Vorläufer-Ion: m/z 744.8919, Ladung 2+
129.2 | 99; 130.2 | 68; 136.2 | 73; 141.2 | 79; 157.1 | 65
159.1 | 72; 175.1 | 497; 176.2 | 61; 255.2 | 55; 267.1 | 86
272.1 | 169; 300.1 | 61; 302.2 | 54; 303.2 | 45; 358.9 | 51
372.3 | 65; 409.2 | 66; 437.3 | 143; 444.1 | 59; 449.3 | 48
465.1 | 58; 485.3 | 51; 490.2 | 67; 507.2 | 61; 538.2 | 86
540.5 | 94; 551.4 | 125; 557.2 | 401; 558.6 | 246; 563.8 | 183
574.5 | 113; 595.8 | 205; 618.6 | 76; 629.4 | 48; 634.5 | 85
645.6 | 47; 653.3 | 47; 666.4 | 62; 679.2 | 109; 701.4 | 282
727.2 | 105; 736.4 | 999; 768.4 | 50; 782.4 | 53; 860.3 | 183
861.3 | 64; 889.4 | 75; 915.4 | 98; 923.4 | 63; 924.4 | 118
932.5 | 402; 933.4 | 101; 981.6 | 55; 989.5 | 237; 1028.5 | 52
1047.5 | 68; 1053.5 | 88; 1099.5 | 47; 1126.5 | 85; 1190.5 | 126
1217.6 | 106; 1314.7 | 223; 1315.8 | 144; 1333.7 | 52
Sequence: RDGIDAASEIASKR [99%]
Calculated monoisotopic mass: 1487.7692 Da
Mass error: +0.0 ppm
Share of listed intensity explained: 35%
Backbone bonds with an ion: 7 of 13
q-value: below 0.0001
Source protein: Transcriptional regulatory protein PdtaR (MSMEG_3246, A0QXB9)
Order not fixed by the main ion series: R1-D2, G3-I4, A6-E9, S12-K13
Interpreted peaks: a(1) = 129.2, y(1)-H2O = 157.1, y(1) = 175.1, b(2)-NH3 = 255.2, b(2) = 272.1, y(3)-H2O = 372.3, b(5) = 557.2, y(5) = 574.5, b(8)-H2O = 768.4, b(9) = 915.4, y(9) = 932.5, y(9) iso1 = 933.4, b(10) = 1028.5, y(10) = 1047.5, b(11) = 1099.5, y(12) = 1217.6, b(13) = 1314.7, b(13) iso1 = 1315.8

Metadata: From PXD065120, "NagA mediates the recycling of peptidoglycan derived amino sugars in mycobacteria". The sample derives from Mycolicibacterium smegmatis. Recorded for this sample: material: whole cells; medium: Middlebrook 7H9; time: mid-exponential phase (OD600 0.8); genotype: nagA deletion mutant. The protease used was trypsin. For these measurements the instrument was Orbitrap Fusion. Expect fragment mass errors of up to 0.5 m/z.